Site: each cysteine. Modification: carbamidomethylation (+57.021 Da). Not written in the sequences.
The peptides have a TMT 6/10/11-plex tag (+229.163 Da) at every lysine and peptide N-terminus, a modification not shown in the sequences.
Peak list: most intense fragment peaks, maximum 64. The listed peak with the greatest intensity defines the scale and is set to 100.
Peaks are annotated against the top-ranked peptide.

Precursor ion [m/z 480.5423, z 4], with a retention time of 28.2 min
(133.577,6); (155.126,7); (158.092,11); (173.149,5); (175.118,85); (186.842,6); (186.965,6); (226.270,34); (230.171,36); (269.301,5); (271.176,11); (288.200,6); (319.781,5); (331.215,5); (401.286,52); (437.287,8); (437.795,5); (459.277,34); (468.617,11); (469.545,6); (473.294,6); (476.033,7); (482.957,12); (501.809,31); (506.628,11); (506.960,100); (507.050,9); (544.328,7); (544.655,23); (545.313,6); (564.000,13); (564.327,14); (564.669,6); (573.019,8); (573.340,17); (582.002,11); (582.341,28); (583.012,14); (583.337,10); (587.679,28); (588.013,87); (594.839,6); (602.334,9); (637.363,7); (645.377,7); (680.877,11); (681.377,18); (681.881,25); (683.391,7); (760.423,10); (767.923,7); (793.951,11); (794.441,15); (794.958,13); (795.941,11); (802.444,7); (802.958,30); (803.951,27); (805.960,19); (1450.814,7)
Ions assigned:
y1-17	158.092
y1	175.118
whole tag	230.171
y2-17	271.176
y2	288.200
b1	331.215
y3	401.286
y5^2	437.287
b4^2	459.277
b6^3	468.617
precursor-18^4	476.033
y6^2	501.809
b7^3	506.960
b8^3	544.655
b9^3	582.341
internal-KDE	602.334
Call: TNKDEKDILR (prob. 0.99)
Modifications: only the fixed ones
Molecular formula: C75[13C]12H150N19[15N]3O25
Calculated monoisotopic mass: 1918.1456 Da
Error: -2.9 ppm
Explained intensity: 44%
Backbone bonds with an ion: 7 of 9
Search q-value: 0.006
Source protein: 28S rRNA (cytosine(4447)-C(5))-methyltransferase (NOP2, P46087)
Position in protein: 477-486
Protein's organism: Homo sapiens
Neutral mass: 1918.140 Da
Order not fixed by the main ion series: N2-D4

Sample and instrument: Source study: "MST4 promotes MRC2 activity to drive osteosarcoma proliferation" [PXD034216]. The sample originates from Homo sapiens. Sample conditions: strain: SaOS-2; material: osteosarcoma cells; tmt mix: MST4 overexpression and empty vector control, three replicates each. Protein cleavage by trypsin. Instrument: Orbitrap Fusion (fragmentation by HCD).